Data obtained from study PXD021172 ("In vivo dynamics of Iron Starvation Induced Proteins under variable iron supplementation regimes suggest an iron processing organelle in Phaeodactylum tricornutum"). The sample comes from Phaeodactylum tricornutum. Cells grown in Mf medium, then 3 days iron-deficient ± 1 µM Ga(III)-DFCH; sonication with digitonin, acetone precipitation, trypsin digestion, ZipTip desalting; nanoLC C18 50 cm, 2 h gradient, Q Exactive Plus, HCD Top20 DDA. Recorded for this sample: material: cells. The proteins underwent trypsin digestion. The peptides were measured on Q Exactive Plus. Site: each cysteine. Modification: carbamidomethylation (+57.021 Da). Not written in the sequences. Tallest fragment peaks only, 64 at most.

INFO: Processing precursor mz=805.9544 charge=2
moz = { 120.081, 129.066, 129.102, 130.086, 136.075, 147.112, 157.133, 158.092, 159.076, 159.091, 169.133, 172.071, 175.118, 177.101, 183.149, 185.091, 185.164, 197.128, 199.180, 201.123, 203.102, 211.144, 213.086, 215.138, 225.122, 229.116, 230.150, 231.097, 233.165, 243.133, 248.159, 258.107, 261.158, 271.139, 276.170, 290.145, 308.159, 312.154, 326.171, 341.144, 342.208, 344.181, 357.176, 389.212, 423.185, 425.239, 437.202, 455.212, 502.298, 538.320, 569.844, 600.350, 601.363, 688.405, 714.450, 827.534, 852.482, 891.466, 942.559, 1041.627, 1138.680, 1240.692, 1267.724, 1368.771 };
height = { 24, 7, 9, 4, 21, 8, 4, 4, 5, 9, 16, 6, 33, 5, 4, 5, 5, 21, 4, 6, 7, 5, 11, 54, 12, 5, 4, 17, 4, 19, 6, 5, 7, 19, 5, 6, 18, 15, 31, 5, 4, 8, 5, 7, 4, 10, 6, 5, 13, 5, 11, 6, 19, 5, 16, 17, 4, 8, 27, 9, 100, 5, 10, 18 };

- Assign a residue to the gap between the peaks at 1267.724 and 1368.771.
  The peaks are 101.047 apart, matching threonine (T) with residue mass 101.048.

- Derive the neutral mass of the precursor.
  The neutral mass is 1609.894 Da, from (m/z − 1.00728) × 2.

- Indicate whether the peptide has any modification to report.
  Negative.

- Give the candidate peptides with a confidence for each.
  1. EITEPVDLIVLVDR	99%

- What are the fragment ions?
  * 175.118 = y1
* 290.145 = y2
* 389.212 = y3
* 502.298 = y4
* 601.363 = y5
* 714.450 = y6
* 827.534 = y7
* 942.559 = y8
* 1041.627 = y9
* 1138.680 = y10
* 569.844 = y10 2+
* 1267.724 = y11
* 1368.771 = y12
* 243.133 = b2
* 344.181 = b3
* 158.092 = y1-NH3
* 225.122 = b2-H2O
* 326.171 = b3-H2O
* 455.212 = b4-H2O
* 215.138 = a2
* 169.133 = PV-CO internal
* 197.128 = PV internal
* 201.123 = DL-CO internal
* 203.102 = TE-CO internal
* 213.086 = TE-H2O internal
* 229.116 = DL internal
* 231.097 = TE internal
* 312.154 = PVD internal
* 425.239 = PVDL internal
* 538.320 = PVDLI internal

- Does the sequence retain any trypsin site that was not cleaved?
  No, none.

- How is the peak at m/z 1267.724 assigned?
  The m/z 1267.724 peak is y11, meaning the last 11 residues (EPVDLIVLVDR), charge 1+.

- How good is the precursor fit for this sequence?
  Referenced to the computed m/z of 805.9536, the error is +1.0 ppm.

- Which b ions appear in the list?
  b2 and b3.